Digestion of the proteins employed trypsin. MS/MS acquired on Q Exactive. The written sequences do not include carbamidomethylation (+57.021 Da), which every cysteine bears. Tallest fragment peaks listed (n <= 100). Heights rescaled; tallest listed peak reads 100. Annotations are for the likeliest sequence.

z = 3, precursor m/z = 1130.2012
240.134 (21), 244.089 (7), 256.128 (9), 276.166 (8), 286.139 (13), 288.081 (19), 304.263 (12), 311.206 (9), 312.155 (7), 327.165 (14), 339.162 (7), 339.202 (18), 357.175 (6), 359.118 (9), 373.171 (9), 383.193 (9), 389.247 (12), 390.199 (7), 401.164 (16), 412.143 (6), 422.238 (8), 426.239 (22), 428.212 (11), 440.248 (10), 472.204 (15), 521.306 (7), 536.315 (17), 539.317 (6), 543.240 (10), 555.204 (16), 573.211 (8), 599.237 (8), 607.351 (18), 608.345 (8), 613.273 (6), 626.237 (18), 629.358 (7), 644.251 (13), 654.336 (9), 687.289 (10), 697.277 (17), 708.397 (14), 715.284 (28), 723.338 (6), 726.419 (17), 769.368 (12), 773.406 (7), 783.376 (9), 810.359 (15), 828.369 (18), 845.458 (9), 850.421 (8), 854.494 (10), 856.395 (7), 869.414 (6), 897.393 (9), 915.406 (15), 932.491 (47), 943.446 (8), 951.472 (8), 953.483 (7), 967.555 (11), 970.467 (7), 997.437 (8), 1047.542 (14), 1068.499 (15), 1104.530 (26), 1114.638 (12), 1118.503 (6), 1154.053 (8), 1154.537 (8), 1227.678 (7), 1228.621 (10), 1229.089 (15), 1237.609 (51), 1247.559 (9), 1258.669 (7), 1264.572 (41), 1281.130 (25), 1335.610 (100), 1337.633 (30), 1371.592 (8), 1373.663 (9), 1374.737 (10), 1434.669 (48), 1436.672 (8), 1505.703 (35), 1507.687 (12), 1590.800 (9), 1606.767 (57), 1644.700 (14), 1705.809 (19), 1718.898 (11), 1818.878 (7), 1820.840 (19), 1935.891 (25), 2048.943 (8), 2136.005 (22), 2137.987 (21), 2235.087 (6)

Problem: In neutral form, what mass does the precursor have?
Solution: The neutral mass is 3387.582 Da, from (m/z − 1.00728) × 3.

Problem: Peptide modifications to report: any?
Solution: Negative.

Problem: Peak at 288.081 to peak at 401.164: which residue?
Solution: Delta = 113.083; match: leucine or isoleucine (L/I) (residue mass 113.084).

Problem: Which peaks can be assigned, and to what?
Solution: 276.17 (y2 +TR) | 389.25 (y3 +L) | 536.32 (y4 +F) | 607.35 (y5 +A) | 708.40 (y6 +T) | 845.46 (y7 +H) | 932.49 (y8 +S) | 1104.53 (y10 +GD) | 1264.57 (y11 +C) | 1335.61 (y12 +A) | 1434.67 (y13 +V) | 1505.70 (y14 +A) | 1606.77 (y15 +T) | 1705.81 (y16 +V) | 1820.84 (y17 +D) | 1935.89 (y18 +D) | 2048.94 (y19 +I) | 2136.01 (y20 +S) | 1068.50 (y20++) | 2235.09 (y21 +V) | 1237.61 (y24++ +PAA) | 1281.13 (y25++ +S) | 1337.63 (y26++ +L) | 288.08 (b3 +GDD) | 401.16 (b4 +L) | 573.21 (b6 +GD) | 644.25 (b7 +A) | 715.28 (b8 +A) | 828.37 (b9 +L) | 915.41 (b10 +S) | 1154.54 (b13 +PAA) | 1247.56 (y11-NH3) | 1229.09 (y24-NH3++) | 555.20 (b6-H2O) | 626.24 (b7-H2O) | 697.28 (b8-H2O) | 810.36 (b9-H2O) | 897.39 (b10-H2O) | 373.17 (a4) | 687.29 (a8) | 240.13 (internal PAA) | 244.09 (internal GDA) | 256.13 (internal SPA) | 286.14 (internal DLG) | 327.17 (internal SPAA) | 339.20 (internal PAAV) | 357.18 (internal LGDA) | 539.32 (internal PAAVSI)

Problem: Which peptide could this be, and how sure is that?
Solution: GDDLGDAALSPAAVSIDDVTAVACGDSHTAFLTR
How sure: 99%

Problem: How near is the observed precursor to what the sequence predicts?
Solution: theoretical_mz=1130.2036; error=-2.1 ppm.

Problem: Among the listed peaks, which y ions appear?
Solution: y2, y3, y4, y5, y6, y7, y8, y10, y11, y12, y13, y14, y15, y16, y17, y18, y19, y20, y21, y24, y25 and y26.

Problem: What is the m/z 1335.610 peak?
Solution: m/z 1335.610 is y12: the last 12 residues (ACGDSHTAFLTR), charge 1+.